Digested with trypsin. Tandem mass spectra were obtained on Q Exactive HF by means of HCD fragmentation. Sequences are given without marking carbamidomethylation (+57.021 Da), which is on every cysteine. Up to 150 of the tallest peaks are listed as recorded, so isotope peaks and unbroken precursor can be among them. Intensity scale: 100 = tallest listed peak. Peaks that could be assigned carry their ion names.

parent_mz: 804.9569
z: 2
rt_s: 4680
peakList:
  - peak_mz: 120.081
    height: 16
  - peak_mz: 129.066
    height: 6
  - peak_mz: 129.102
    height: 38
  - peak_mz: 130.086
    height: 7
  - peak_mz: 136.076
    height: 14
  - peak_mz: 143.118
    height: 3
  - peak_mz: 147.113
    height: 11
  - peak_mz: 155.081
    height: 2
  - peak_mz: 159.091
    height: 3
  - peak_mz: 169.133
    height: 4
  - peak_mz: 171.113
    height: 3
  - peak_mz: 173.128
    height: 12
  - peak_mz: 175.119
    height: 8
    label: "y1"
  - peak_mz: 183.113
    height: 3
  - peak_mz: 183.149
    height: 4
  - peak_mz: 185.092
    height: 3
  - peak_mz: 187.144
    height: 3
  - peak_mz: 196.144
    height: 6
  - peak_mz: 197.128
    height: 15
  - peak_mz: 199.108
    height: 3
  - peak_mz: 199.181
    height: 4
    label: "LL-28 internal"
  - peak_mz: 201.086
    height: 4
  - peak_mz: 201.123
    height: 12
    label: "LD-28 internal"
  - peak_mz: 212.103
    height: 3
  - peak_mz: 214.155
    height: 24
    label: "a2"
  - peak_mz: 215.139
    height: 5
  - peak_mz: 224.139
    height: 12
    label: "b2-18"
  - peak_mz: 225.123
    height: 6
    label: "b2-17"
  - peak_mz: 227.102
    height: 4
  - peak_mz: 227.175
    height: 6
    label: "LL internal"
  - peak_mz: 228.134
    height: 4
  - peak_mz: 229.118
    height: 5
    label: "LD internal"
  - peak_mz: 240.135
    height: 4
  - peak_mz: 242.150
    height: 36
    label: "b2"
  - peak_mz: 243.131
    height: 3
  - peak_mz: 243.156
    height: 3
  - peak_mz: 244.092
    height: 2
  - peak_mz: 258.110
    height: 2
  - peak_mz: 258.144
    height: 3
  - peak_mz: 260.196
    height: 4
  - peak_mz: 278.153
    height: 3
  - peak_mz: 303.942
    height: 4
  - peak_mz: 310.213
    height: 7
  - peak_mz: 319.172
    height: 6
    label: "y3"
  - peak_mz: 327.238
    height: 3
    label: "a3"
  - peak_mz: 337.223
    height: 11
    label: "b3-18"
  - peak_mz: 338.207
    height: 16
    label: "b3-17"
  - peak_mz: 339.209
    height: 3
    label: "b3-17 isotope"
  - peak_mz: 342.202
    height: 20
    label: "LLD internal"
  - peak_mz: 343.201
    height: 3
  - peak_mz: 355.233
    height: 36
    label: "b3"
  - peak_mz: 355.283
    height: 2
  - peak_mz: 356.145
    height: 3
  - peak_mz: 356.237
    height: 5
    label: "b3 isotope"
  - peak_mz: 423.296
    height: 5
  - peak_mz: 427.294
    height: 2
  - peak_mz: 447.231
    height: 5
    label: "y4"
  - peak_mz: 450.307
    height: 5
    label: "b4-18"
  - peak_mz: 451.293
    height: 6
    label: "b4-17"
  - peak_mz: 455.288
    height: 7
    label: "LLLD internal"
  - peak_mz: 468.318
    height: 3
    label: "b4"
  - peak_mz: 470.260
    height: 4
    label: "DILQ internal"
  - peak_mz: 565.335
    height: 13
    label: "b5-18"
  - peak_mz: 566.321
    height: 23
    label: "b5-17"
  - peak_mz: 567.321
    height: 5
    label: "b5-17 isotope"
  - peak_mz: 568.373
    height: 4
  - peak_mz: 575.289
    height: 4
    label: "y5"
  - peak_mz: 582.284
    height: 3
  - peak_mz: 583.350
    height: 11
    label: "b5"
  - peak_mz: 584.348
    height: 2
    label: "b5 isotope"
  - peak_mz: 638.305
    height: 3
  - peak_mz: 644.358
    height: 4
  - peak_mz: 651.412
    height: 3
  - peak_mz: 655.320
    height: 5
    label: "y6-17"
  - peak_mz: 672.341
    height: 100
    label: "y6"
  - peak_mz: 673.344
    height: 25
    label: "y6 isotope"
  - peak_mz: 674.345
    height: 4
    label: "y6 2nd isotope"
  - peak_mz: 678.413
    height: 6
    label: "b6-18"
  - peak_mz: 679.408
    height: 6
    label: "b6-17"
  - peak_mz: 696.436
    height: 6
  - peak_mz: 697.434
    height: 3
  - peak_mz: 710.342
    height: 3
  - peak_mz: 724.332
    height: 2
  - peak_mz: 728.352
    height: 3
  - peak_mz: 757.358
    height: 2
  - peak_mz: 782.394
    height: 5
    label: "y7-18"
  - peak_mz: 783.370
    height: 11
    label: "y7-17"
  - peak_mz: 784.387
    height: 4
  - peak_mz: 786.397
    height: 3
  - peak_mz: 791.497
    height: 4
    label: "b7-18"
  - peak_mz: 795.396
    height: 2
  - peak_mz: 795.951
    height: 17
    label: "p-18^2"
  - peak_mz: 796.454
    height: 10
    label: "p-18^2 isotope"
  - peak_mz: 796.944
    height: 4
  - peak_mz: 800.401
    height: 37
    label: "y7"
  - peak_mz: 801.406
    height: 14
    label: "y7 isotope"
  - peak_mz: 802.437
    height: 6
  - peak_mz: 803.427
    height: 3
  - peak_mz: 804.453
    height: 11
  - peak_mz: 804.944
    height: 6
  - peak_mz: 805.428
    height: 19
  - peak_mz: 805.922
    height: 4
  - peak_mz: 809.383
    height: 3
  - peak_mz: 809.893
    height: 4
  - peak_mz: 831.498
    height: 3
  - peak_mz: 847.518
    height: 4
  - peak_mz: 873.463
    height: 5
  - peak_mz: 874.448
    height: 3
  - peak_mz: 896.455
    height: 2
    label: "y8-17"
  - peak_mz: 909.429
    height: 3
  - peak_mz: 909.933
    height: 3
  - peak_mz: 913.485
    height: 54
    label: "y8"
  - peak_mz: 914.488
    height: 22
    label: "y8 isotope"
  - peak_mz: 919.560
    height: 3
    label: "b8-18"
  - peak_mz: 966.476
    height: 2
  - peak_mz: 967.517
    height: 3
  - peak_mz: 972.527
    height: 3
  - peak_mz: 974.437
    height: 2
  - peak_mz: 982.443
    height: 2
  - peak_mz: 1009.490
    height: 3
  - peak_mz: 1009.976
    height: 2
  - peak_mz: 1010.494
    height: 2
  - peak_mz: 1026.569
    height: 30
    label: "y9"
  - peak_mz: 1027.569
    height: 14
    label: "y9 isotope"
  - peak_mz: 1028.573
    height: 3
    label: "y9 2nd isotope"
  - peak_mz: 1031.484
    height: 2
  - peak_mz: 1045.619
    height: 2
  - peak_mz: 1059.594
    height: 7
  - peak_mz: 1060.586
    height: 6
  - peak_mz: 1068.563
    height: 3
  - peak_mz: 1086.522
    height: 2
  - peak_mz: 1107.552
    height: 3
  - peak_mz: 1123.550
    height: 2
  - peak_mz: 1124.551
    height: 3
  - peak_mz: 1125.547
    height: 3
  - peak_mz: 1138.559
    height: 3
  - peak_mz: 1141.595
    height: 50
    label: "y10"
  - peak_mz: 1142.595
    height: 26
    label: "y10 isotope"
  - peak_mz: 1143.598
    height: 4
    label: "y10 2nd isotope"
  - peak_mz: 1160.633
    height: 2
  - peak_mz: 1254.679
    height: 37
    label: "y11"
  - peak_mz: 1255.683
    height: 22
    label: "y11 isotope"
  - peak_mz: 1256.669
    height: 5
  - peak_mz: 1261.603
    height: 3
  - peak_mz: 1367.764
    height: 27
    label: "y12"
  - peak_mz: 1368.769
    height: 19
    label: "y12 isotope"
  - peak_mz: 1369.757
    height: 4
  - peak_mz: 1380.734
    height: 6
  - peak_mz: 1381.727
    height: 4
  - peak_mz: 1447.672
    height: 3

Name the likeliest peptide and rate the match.
QLLLDILQPQQSGR [confident]